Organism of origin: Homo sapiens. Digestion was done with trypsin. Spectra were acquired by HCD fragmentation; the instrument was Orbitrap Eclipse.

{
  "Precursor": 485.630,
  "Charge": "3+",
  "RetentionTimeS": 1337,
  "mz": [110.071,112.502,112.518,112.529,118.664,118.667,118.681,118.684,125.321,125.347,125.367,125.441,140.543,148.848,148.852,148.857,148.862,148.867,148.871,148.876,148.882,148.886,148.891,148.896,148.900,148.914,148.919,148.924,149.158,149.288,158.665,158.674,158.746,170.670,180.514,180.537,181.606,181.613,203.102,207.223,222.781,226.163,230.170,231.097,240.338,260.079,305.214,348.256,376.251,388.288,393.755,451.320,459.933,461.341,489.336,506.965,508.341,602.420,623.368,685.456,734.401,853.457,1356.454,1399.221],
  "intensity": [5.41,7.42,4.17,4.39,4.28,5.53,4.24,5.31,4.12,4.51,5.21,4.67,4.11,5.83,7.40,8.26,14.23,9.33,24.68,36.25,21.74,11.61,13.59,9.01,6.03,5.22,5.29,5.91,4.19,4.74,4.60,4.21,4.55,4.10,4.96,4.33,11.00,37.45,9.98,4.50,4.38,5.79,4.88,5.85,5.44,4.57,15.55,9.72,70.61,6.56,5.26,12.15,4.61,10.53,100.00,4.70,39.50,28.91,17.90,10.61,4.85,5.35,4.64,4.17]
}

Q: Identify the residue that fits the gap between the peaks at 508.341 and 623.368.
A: That is a gap of 115.027, so it matches aspartate (D) (residue mass 115.027).

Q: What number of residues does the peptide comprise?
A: Residue count: 8.

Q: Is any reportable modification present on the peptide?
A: Yes, it bears a TMTpro tag on the N-terminus and a TMTpro tag on K8.

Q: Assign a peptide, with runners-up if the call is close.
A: (tmtpro)-AIITEDGK(tmtpro) [firm]

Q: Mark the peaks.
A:
  451.32 y1
  226.16 y1²⁺
  508.34 y2
  623.37 y3
  853.46 y5
  376.25 b1
  489.34 b2
  602.42 b3
  734.40 y4-H2O
  685.46 b4-H2O
  348.26 a1
  461.34 a2
  203.10 int(TE-CO)
  231.10 int(TE)
  305.21 cleaved tag

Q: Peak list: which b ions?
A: b1, b2 and b3.

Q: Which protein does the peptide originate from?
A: PH domain leucine-rich repeat-containing protein phosphatase 1 (PHLPP1, O60346), residues 1324 to 1331.

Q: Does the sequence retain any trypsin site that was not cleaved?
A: There are none.